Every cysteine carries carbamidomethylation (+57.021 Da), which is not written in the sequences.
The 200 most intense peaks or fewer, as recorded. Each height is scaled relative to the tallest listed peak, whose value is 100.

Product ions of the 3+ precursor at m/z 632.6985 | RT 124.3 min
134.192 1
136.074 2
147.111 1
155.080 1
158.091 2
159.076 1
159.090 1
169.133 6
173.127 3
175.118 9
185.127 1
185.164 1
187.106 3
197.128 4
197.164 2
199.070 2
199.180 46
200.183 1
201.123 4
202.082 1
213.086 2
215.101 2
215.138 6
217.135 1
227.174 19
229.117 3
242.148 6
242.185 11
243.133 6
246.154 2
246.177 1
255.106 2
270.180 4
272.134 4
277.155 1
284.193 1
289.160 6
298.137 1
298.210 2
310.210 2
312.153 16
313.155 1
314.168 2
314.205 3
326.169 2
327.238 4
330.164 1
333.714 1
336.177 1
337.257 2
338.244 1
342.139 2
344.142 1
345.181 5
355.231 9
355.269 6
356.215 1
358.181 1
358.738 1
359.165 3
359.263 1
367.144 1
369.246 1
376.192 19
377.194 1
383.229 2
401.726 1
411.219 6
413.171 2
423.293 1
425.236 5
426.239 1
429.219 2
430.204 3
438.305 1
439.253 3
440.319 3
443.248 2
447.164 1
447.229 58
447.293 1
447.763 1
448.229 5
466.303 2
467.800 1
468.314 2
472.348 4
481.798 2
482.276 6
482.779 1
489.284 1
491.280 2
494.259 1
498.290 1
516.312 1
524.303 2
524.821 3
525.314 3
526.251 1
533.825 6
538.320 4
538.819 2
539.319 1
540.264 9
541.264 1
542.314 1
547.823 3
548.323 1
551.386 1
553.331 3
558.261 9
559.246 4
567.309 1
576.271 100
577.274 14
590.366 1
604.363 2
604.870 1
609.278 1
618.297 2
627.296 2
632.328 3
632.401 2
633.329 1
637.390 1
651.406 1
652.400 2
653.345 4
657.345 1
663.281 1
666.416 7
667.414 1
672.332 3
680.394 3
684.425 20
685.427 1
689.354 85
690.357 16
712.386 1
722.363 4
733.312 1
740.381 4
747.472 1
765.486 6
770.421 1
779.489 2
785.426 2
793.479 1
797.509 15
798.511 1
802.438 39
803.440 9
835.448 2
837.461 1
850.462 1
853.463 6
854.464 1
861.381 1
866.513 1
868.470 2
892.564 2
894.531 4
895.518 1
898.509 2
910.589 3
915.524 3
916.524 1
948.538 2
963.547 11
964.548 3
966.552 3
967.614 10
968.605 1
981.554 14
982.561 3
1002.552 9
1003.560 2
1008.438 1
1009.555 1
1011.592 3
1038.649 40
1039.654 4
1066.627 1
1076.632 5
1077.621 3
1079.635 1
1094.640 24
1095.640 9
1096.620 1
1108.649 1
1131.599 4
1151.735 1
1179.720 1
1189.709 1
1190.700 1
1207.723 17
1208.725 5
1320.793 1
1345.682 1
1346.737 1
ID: LKLPVDVESLLIEASNR
How sure: almost certain, 99%
Runners-up: none close
Modifications: none | Monoisotopic mass: 1895.0728 Da | Error: +0.5 ppm | Intensity explained: 73% | Cleavages seen: 14 of 16 | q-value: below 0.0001 | Protein's organism: Escherichia coli | Neutral mass: 1895.074 Da | Order taken from the database: L1-K2, P4-V5
Marked peaks: 175.118 (y(1)); 289.160 (y(2)); 376.192 (y(3)); 447.229 (y(4)); 576.271 (y(5)); 689.354 (y(6)); 345.181 (y(6)++); 802.438 (y(7)); 401.726 (y(7)++); 915.524 (y(8)); 1002.552 (y(9)); 1131.599 (y(10)); 1345.682 (y(12)); 242.185 (b(2)); 355.269 (b(3)); 551.386 (b(5)); 666.416 (b(6)); 333.714 (b(6)++); 765.486 (b(7)); 894.531 (b(8)); 447.763 (b(8)++); 981.554 (b(9)); 491.280 (b(9)++); 1094.640 (b(10)); 547.823 (b(10)++); 1207.723 (b(11)); 604.363 (b(11)++); 158.091 (y(1)-NH3); 272.134 (y(2)-NH3); 358.181 (y(3)-H2O); 359.165 (y(3)-NH3); 429.219 (y(4)-H2O); 430.204 (y(4)-NH3); 558.261 (y(5)-H2O); 559.246 (y(5)-NH3); 672.332 (y(6)-NH3); 336.177 (y(6)-H2O++); 337.257 (b(3)-H2O); 338.244 (b(3)-NH3); 169.133 (b(3)-H2O++); 747.472 (b(7)-H2O); 439.253 (b(8)-NH3++); 963.547 (b(9)-H2O); 482.276 (b(9)-H2O++); 1076.632 (b(10)-H2O); 1077.621 (b(10)-NH3); 1189.709 (b(11)-H2O); 652.400 (b(12)-NH3++); 948.538 (precursor++); 159.076 (AS internal); 173.127 (SL-CO internal); 187.106 (VD-CO internal); 197.128 (PV internal); 199.180 (LL-CO internal); 201.123 (SL internal); 202.082 (SN internal); 215.101 (VD internal); 215.138 (IE-CO internal); 227.174 (LL internal); 229.117 (VE internal); 243.133 (IE internal); 310.210 (LPV internal); 312.153 (PVD internal); 314.168 (VDV internal); 314.205 (SLL internal); 330.164 (ESL internal); 344.142 (DVE internal); 356.215 (LIE internal); 411.219 (PVDV internal); 425.236 (LPVD internal); 438.305 (KLPV internal); 443.248 (ESLL internal); 540.264 (PVDVE internal); 627.296 (PVDVES internal); 200.183 (LL-CO internal M+1); 313.155 (PVD internal M+1); 377.194 (y(3) M+1); 426.239 (LPVD internal M+1); 448.229 (y(4) M+1); 482.779 (b(9)-H2O++ M+1); 541.264 (PVDVE internal M+1); 548.323 (b(10)++ M+1); 577.274 (y(5) M+1); 604.870 (b(11)++ M+1); 667.414 (b(6) M+1); 690.357 (y(6) M+1); 803.440 (y(7) M+1); 916.524 (y(8) M+1); 964.548 (b(9)-H2O M+1); 982.561 (b(9) M+1); 1003.560 (y(9) M+1); 1095.640 (b(10) M+1); 1208.725 (b(11) M+1)

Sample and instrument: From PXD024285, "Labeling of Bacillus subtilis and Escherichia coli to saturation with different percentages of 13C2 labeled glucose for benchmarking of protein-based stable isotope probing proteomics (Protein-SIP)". The study's record names Escherichia coli and Bacillus subtilis subsp. subtilis 6051-HGW. Recorded for this sample: strain: K12; material: cells; medium: M9 minimal medium with glucose; treatment: glucose-2-13C labeling; dose: 0% 13C2 glucose (natural abundance). Digestion enzyme: trypsin. Instrument and fragmentation method: Q Exactive Plus, HCD.